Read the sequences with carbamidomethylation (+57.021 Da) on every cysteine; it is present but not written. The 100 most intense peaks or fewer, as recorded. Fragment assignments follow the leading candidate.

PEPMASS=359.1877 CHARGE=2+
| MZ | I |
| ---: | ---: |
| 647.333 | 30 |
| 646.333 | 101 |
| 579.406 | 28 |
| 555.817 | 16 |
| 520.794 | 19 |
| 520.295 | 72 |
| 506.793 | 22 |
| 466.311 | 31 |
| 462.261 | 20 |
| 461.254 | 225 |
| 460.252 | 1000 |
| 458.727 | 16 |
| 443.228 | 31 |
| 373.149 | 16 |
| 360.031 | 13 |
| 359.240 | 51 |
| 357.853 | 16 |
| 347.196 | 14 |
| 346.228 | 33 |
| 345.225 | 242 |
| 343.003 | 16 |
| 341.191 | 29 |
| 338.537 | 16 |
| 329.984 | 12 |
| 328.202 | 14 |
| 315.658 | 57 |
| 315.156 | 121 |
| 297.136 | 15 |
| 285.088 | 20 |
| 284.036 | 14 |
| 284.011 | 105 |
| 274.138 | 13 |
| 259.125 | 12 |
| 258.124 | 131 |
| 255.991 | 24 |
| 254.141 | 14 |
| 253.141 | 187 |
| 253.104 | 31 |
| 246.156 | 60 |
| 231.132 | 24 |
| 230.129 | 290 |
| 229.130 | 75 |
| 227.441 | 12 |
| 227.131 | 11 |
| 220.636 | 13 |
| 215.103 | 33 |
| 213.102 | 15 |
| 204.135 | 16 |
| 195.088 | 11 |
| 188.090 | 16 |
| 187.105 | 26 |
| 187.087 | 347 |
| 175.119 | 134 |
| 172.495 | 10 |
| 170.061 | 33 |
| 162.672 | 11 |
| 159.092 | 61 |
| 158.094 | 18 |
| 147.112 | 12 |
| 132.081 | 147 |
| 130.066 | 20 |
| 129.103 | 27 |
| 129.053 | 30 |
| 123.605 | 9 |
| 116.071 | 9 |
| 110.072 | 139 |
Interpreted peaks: 158.094 = y1-NH3, 159.092 = Imm-W, 175.119 = y1, 215.103 = internal-DV, 229.130 = y2-NH3, 230.129 = a2, 231.132 = a2 iso1, 246.156 = y2, 258.124 = b2, 259.125 = b2 iso1, 315.156 = y5-NH3²⁺, 315.658 = y5-NH3²⁺ iso1, 328.202 = y3-NH3, 345.225 = y3, 346.228 = y3 iso1, 373.149 = b3, 443.228 = y4-NH3, 460.252 = y4, 461.254 = y4 iso1, 462.261 = y4 iso2, 646.333 = y5, 647.333 = y5 iso1
Putative IDs:
- AWDVAR, 98%
Modified residues: none | Elemental formula: C32H48N10O9 | Theoretical neutral mass: 716.3606 Da | Precursor error: +0.4 ppm | Source protein: Mevalonate kinase (MVK, Q03426)

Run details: Sample from Homo sapiens. The enzyme used for digestion was trypsin. The peptide ions were fragmented by HCD.